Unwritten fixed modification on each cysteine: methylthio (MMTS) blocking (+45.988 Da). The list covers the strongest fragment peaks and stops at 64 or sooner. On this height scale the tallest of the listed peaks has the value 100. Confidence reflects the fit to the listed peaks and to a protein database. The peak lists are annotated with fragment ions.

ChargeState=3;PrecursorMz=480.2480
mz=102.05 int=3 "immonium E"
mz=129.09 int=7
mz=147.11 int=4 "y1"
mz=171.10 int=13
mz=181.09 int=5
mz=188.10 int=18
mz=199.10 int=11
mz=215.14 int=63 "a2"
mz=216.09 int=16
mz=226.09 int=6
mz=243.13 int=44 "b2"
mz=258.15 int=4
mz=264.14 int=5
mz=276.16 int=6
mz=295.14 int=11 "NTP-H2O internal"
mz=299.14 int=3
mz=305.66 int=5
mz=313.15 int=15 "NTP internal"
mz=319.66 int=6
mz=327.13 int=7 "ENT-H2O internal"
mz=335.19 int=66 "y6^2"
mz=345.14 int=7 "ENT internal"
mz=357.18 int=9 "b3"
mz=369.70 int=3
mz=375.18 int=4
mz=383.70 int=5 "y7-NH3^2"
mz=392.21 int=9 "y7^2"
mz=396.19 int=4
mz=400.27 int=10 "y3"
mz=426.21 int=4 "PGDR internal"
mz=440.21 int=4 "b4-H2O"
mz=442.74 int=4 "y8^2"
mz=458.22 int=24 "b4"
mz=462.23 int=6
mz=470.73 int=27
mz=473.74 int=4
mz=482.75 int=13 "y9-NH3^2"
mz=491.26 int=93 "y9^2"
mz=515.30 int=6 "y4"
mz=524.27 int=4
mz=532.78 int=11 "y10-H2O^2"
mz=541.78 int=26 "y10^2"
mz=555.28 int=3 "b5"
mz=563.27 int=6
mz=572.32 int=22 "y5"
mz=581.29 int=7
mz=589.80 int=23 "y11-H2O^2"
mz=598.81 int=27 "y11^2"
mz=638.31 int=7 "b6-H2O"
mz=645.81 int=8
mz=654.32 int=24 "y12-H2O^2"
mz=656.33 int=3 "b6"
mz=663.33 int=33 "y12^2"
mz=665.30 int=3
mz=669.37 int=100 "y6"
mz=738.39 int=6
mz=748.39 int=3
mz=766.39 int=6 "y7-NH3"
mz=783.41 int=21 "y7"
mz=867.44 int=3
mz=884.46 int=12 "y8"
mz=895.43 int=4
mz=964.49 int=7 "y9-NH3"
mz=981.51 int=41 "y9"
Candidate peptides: {"IENTPTNPGDRPK": "high"}
Modifications: none | Chemical formula: C60H99N19O22 | Precursor mass error: +0.7 ppm | Bond coverage: 11 of 12 | From protein: Peptidyl-prolyl cis-trans isomerase (HPBE_LOCUS18682, A0A183G9Q2)

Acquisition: The biological source of the sample is Heligmosomoides polygyrus bakeri. Recorded for this sample: material: excretory-secretory products; time: L4 stage (6 days post infection). Peptides were generated by digestion with trypsin. Which instrument? LTQ Orbitrap Elite.